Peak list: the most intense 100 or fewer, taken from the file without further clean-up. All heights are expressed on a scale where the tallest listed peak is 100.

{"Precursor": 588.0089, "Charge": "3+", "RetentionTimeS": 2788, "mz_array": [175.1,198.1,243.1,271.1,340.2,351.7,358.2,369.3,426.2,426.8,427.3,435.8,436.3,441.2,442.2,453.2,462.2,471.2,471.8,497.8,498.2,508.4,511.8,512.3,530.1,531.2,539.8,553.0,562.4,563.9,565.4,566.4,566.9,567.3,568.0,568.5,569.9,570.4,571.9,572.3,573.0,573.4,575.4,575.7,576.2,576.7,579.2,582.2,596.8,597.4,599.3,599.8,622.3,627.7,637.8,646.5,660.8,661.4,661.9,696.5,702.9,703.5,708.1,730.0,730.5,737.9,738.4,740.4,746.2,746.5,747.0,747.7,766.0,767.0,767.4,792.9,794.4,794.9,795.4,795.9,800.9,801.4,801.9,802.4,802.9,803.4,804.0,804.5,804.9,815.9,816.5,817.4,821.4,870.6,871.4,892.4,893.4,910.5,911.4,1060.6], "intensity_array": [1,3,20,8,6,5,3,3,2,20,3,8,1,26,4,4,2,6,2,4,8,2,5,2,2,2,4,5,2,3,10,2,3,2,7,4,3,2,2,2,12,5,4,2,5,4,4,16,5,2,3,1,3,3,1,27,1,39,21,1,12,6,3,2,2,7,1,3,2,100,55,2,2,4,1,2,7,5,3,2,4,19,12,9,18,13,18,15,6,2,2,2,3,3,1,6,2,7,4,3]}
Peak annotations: 661.4 b7(2+) | 441.2 y3 | 426.8 b2(2+) | 582.2 precursor-H2O(3+) | 910.5 y8 | 911.4 y8 13C | 442.2 y3 13C | 568.5 b5(2+) | 740.4 y6
Best match: [TMTpro]-K[TMTpro]DAVLADHER
Reliability: 98%
PTMs: a TMTpro tag on the N-terminus and a TMTpro tag on K1 | Formula: C64[13C]14H130N18[15N]4O23 | Matched intensity: 17% | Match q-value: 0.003 | Taxon: Streptomyces formicae | Order taken from the database: K1-D2, A3-V4, A6-D7, H8-R10

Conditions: Species sampled: Streptomyces formicae. Sample details: material: whole-cell biomass; medium: SFM agar; time: 5 days growth. The peptides come from proteins digested with trypsin. The mass spectrometer used was Orbitrap Eclipse, with CID as the fragmentation method. The fragment scans are low resolution (about ±0.5 m/z).